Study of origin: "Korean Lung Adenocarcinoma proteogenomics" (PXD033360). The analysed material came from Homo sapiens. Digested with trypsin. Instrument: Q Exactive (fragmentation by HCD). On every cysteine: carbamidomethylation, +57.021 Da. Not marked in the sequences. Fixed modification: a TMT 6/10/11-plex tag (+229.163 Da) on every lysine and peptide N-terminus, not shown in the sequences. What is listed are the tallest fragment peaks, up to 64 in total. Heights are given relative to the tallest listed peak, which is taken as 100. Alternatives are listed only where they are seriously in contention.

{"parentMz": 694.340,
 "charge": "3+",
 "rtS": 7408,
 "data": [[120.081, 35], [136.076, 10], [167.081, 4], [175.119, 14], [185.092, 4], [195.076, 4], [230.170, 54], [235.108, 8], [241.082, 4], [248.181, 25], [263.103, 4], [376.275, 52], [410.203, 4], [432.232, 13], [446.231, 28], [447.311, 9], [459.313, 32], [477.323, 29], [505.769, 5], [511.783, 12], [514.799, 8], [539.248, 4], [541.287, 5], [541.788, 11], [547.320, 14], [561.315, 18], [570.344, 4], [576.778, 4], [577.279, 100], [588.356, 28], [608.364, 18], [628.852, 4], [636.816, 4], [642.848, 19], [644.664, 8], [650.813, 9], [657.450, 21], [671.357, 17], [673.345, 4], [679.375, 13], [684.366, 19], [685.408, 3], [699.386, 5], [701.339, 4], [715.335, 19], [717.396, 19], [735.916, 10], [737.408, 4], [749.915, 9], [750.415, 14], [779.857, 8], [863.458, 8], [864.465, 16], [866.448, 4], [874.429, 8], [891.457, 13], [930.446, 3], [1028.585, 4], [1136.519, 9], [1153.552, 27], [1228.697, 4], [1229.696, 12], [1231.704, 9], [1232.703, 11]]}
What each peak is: b8++ = 577.279, whole tag = 230.170, y1 = 376.275, imm F = 120.081, y2-CH4SO = 459.313, b6++ = 446.231, y3-CH4SO = 588.356, b8 = 1153.552, y4-CH4SO = 717.396, b10++ = 715.335, y5-CH4SO = 864.465, b6 = 891.457, b8-NH3 = 1136.519, b9++ = 650.813, b6-NH3 = 874.429, a6 = 863.458, b11++ = 779.857
Peptide matches:
#1 RMTGSEFDFEEM(ox)K - 99%
Calculated monoisotopic mass: 2080.0011 Da; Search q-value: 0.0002; Stretches of unproven order: R1-E6, F7-D8